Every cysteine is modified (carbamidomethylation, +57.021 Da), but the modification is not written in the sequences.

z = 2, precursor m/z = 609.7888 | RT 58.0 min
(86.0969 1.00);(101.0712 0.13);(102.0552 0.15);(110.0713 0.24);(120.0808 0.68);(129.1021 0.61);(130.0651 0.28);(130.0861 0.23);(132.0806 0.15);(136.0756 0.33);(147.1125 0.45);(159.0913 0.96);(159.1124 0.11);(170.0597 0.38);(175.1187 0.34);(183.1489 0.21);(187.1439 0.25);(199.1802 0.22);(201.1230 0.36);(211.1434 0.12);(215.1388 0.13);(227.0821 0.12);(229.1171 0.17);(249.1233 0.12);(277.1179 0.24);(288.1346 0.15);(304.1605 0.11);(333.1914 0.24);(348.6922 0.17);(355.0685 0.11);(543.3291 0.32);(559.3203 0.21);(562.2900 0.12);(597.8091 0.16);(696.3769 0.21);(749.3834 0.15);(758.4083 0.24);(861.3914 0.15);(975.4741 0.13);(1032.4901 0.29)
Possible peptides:
1. WGGCNTPLWK | almost certain
Matched intensity: 39% | Source protein: Cytochrome b-c1 complex subunit 2, mitochondrial (100124277, A0A7M6UFT2) | Protein's organism: Nasonia vitripennis | Neutral mass: 1217.563 Da | Residues the ladder does not order: G3-T6, P7-L8
Labelled peaks: imm L/I = 86.0969, imm W = 159.0913, y1-H2O = 129.1021, y1 = 147.1125, y4 = 543.3291, y9 = 1032.4901, y2 = 333.1914, y1-NH3 = 130.0861, y8 = 975.4741

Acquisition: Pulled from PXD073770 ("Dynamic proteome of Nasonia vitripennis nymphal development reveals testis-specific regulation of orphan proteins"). Taxon: Nasonia vitripennis. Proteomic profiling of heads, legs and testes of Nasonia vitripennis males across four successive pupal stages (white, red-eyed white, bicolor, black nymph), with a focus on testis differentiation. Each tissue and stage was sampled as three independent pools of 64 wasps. Proteins were subjected to digestion with trypsin. Run on Q Exactive HF.